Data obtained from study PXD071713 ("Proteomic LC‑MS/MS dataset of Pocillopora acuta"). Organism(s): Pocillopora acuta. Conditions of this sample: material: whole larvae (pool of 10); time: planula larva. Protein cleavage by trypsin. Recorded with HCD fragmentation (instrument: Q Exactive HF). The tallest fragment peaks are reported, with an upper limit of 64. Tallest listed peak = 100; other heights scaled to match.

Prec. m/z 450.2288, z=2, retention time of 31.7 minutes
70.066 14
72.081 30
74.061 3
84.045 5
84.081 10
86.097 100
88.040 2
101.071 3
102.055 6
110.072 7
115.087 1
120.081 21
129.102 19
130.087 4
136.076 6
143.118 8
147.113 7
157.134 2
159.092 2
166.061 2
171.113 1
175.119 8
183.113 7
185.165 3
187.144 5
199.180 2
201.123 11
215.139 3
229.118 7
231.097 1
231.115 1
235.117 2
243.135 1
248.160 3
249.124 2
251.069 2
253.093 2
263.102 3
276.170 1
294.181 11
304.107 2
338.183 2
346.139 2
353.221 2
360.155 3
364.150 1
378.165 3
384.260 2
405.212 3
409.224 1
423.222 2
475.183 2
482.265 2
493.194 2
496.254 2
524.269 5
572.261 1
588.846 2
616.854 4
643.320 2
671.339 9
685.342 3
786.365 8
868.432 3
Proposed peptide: LDFTEFK
Estimated probability: 99%
Could also be: -
Modified residues: none | Precursor error: -0.7 ppm | Explained intensity: 63% | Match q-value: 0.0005 | Protein match: Sushi, von Willebrand factor type A, EGF and pentraxin domain-containing protein 1-like (PMEA_00032933, A0AAU9W4M3) | Position in protein: 2452-2458 | Measured neutral mass: 898.443 Da | Stretches of unproven order: none
Annotated peaks:
m/z 86.097: immonium L/I
m/z 120.081: immonium F
m/z 129.102: y1-H2O
m/z 294.181: y2
m/z 201.123: a2
m/z 84.081: immonium K-NH3
m/z 671.339: y5
m/z 786.365: y6
m/z 147.113: y1
m/z 229.118: b2
m/z 102.055: immonium E
m/z 84.045: immonium E-H2O
m/z 524.269: y4
m/z 130.087: y1-NH3
m/z 405.212: y3-H2O
m/z 74.061: immonium T
m/z 378.165: int(FTE)
m/z 263.102: int(DF)
m/z 360.155: int(FTE-H2O)
m/z 423.222: y3
m/z 88.040: immonium D
m/z 249.124: int(FT)
m/z 346.139: int(DFT-H2O)
m/z 493.194: int(DFTE)
m/z 276.170: y2-H2O
m/z 364.150: int(DFT)
m/z 231.097: int(TE)